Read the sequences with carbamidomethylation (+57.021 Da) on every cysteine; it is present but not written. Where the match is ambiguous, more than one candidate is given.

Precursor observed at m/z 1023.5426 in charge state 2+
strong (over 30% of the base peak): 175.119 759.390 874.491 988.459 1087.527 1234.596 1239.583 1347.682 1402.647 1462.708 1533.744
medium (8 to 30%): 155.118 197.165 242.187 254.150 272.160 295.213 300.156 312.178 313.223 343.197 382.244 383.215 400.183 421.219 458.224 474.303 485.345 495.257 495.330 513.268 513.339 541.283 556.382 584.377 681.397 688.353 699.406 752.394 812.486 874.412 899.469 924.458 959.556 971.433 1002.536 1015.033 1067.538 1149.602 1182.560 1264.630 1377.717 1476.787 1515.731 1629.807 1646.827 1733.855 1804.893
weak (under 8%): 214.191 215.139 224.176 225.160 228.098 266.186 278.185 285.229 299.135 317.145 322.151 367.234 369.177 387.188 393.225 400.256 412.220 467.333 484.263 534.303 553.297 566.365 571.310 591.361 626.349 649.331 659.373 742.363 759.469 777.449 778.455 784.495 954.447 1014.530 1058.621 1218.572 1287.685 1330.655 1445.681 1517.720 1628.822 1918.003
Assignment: KLASLADLFVNDAFGTAHR, 99%
Modified residues: none | Elemental formula: C92H144N26O27 | Calculated monoisotopic mass: 2045.0694 Da | Precursor mass error: +0.6 ppm | Explained intensity: 69% | Order not fixed by the main ion series: K1-L2
Ions assigned:
ion	m/z
y7	759.39
y11	1234.60
y14	1533.74
y12	1347.68
y10	1087.53
y9	988.46
y13	1462.71
y1	175.12
y16	1733.86
b7	699.41
y14-H2O	1515.73
y17	1804.89
y15	1646.83
y5	541.28
internal LAS-H2O	254.15
a5	485.35
b6	584.38
y6	688.35
b5	513.34
b8	812.49
internal LAS	272.16
b9	959.56
y2	312.18
b7-H2O	681.40
precursor-NH3++	1015.03
b3	313.22
y15-NH3	1629.81
b3-H2O	295.21
internal ASLA	343.20
b4-H2O	382.24
y3	383.22
internal VNDA	400.18
y9-NH3	971.43
internal LAD	300.16
y8	874.41
b5-H2O	495.33
a6	556.38
b2	242.19
y13-NH3	1445.68
b2-H2O	224.18
b10	1058.62
b6-H2O	566.37
a2	214.19
a8	784.50
b4	400.26
b2-NH3	225.16
precursor-H2O++	1014.53
y12-NH3	1330.66
y4	484.26
internal SLAD	387.19
y7-NH3	742.36
a3	285.23
y15-H2O	1628.82
b12	1287.69

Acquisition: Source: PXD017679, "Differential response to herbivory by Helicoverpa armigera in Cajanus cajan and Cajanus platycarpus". The sample was prepared from Cajanus cajan. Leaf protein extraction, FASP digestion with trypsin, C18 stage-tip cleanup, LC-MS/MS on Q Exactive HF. The sample: material: leaf. Peptides were produced with trypsin as the protease. MS instrument: Q Exactive HF.